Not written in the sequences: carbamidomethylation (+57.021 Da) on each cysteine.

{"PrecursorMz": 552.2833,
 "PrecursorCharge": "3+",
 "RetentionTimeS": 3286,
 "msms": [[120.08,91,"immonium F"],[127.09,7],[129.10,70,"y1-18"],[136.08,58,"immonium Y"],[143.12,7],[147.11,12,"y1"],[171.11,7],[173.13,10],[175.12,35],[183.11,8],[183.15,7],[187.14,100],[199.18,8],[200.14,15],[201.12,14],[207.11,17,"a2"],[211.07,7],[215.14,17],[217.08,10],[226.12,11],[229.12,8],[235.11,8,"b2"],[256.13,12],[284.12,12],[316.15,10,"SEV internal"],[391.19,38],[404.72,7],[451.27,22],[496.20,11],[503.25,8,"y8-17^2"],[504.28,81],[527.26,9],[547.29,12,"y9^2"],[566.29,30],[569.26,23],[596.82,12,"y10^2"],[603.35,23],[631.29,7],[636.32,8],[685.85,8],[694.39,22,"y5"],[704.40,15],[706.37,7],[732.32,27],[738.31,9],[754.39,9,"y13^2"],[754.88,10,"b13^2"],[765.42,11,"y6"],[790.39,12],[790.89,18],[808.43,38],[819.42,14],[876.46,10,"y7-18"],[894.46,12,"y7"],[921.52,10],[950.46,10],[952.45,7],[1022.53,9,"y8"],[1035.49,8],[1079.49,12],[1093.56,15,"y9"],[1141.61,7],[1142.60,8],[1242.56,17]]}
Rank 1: FSEVVAQEALDRYK (99%)
Modified residues: none
Calculated monoisotopic mass: 1653.8362 Da
Intensity explained: 34%
Backbone bonds with an ion: 9 of 13
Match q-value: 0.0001
From protein: Clusterin (clu, A0A8C4DXL4)
Precursor neutral mass: 1653.828 Da
Residues the ladder does not order: E3-V4, L10-Y13
Another precursor seems to contribute: TIAKYEMDTVLSER (3+, m/z 552.61): y1 175.12, b2 215.14, y3 391.19, y4 504.28, y5 603.35, y7 819.42, y8 950.46

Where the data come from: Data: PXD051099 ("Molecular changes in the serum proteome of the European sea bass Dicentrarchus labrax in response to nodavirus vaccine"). Sampled organism(s): Dicentrarchus labrax. The sample: material: blood serum. Proteins were proteolysed with trypsin. What were the spectra measured on? Orbitrap Exploris 480.